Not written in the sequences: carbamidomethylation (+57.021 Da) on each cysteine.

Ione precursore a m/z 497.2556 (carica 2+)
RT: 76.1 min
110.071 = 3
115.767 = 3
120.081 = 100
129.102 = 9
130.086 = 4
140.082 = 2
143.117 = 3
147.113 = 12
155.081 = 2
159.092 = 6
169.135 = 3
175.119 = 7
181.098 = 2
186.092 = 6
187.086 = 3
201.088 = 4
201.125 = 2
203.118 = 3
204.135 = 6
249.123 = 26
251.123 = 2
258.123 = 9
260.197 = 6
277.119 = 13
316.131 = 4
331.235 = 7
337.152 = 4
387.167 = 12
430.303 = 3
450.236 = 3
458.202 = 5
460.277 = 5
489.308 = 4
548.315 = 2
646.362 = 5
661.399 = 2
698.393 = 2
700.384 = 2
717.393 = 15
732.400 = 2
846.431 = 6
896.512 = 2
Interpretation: FEAWEALK
Probability correct: 0.99
Modified residues: none; Chemical formula: C48H68N10O13; Observed mass: 992.497 Da
Peak labels: 120.081 (imm F), 129.102 (y1-H2O), 130.086 (y1-NH3), 147.113 (y1), 159.092 (imm W), 201.088 (internal EA), 249.123 (a2), 258.123 (internal AW), 260.197 (y2), 277.119 (b2), 316.131 (internal WE), 331.235 (y3), 387.167 (internal EAW), 458.202 (internal AWEA), 460.277 (y4), 646.362 (y5), 717.393 (y6), 846.431 (y7)

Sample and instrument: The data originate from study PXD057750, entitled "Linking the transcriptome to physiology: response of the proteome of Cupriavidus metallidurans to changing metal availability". Organism(s): Cupriavidus metallidurans CH34. Conditions of this sample: medium: Tris-buffered mineral salt medium with sodium gluconate. For digestion, trypsin was used. For these measurements the instrument was Orbitrap Exploris 480 and fragmentation was done by HCD.